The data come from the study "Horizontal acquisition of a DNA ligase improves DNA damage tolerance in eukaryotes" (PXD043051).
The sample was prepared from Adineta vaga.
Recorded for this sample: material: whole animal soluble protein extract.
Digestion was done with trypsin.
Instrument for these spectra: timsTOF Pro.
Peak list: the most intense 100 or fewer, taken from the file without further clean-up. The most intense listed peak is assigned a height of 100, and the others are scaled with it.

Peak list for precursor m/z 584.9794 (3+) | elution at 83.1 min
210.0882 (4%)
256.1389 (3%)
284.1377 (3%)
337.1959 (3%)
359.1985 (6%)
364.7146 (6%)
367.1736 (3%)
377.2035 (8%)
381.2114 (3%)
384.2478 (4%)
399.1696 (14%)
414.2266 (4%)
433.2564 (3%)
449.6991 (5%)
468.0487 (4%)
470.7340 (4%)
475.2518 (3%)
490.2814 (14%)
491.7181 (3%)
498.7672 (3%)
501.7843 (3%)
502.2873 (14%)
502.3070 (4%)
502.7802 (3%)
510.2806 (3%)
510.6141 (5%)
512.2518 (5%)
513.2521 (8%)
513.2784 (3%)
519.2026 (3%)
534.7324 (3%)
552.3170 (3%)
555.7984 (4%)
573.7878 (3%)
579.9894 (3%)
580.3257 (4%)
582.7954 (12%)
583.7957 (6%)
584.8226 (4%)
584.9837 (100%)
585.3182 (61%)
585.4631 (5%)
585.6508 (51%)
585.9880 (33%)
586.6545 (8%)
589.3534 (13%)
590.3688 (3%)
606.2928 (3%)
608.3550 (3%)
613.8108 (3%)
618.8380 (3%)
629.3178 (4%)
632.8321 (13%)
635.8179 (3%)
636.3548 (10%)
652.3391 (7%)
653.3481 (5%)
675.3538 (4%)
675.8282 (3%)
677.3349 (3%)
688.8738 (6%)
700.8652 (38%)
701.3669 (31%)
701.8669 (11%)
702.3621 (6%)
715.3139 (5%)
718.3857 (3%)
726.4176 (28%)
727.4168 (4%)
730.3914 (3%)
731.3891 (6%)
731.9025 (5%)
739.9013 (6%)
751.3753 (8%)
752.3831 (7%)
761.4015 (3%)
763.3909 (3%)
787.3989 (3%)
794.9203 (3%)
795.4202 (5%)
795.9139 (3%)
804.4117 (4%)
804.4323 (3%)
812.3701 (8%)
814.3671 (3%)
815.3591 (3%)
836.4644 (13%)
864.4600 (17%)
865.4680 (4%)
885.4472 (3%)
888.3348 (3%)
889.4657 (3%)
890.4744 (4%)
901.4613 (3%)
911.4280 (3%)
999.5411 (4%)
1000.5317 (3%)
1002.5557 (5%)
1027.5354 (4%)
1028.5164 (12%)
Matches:
1) [Gln->pyro-Glu]-QLKPWDLYHVLTEK, 99%
Chemical formula: C84H125N19O22
Precursor mass error: -4.7 ppm
Matched intensity: 69%
Bonds covered: 10 of 13
Measured neutral mass: 1751.916 Da
Order not fixed by the main ion series: Q1-L2, T12-K14
Ion assignments: 584.98 [precursor 3+] | 585.32 [precursor 3+ isotope] | 585.65 [precursor 3+ 2nd isotope] | 700.87 [y11 2+] | 585.99 [precursor 3+ 3rd isotope] | 701.37 [y11 2+ isotope] | 726.42 [y6] | 864.46 [b7] | 490.28 [y4] | 399.17 [internal PWD] | 836.46 [a7] | 589.35 [y5] | 582.80 [b9 2+] | 701.87 [y11 2+ 2nd isotope] | 636.35 [b5] | 751.38 [b6] | 377.20 [y3] | 812.37 [internal PWDLYH] | 652.34 [y10 2+] | 752.38 [b6 isotope] | 359.20 [y3-H2O] | 688.87 [b11 2+] | 702.36 [y11 2+ 3rd isotope] | 512.25 [internal PWDL] | 510.61 [y12 3+ isotope] | 795.42 [b13-H2O 2+ isotope] | 1002.56 [y8] | 865.47 [b7 isotope] | 1027.54 [b8] | 727.42 [y6 isotope] | 890.47 [y7 isotope] | 510.28 [y12 3+] | 573.79 [b9-H2O 2+] | 889.47 [y7] | 608.36 [a5] | 730.39 [b12-H2O 2+] | 794.92 [b13-H2O 2+] | 501.78 [y8 2+] | 513.28 [internal LYHV]